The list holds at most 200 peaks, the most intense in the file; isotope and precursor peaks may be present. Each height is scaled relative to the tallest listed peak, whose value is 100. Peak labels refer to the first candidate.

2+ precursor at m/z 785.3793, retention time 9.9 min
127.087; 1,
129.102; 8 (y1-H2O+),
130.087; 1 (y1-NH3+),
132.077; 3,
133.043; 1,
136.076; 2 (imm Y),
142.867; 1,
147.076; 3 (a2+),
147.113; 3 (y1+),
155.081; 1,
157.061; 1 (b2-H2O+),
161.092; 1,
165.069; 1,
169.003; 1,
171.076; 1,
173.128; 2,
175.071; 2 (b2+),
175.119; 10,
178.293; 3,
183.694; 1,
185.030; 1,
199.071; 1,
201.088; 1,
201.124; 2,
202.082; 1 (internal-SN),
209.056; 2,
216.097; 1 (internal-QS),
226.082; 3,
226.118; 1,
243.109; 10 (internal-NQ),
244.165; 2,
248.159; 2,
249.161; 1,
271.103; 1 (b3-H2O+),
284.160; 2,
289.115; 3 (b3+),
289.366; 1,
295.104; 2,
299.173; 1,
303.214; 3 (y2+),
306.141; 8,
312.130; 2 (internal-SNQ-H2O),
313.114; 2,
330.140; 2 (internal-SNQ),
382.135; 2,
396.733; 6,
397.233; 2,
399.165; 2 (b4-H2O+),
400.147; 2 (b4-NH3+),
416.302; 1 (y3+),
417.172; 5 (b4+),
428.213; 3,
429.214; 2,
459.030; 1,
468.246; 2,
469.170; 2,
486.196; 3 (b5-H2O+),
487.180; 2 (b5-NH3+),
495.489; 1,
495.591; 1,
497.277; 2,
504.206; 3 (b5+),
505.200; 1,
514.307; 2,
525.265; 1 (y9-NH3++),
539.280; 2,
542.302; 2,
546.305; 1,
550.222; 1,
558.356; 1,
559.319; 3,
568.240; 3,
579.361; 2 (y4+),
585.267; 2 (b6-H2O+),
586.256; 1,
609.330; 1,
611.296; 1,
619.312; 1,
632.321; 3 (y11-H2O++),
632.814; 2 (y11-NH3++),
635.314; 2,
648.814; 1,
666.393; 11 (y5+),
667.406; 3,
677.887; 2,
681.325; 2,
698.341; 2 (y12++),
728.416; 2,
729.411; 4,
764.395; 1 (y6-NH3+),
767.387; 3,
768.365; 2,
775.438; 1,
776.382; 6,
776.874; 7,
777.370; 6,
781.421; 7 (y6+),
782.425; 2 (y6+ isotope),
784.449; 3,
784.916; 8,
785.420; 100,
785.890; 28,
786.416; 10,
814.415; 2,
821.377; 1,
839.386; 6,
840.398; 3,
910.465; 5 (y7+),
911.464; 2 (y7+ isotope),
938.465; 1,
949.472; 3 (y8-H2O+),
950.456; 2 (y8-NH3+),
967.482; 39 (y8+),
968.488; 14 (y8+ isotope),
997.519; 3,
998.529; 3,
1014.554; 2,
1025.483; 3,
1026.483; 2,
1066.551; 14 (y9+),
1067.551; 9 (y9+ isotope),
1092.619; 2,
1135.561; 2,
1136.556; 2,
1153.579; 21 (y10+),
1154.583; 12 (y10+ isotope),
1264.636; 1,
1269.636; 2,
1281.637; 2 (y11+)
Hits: {"SSNQSVGEDSYLRK": 0.99}
PTMs: none
Formula: C64H104N20O26
Monoisotopic mass: 1568.7431 Da
Cleavages seen: 12 of 13
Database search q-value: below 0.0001
Protein: SURP and G-patch domain-containing protein 2 (Sugp2, Q8CH09)
Organism: Mus musculus
Neutral mass: 1568.744 Da
Stretches of unproven order: none

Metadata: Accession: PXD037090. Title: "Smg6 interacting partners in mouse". Sample origin: Mus musculus. Conditions of this sample: material: chromatoid body from testis; genotype: Smg6 germ-cell conditional knockout (Ngn3-Cre); extract: DDX4 immunoprecipitation (chromatoid body isolation). Protease for the digest: trypsin. Measured on LTQ Orbitrap Elite (HCD).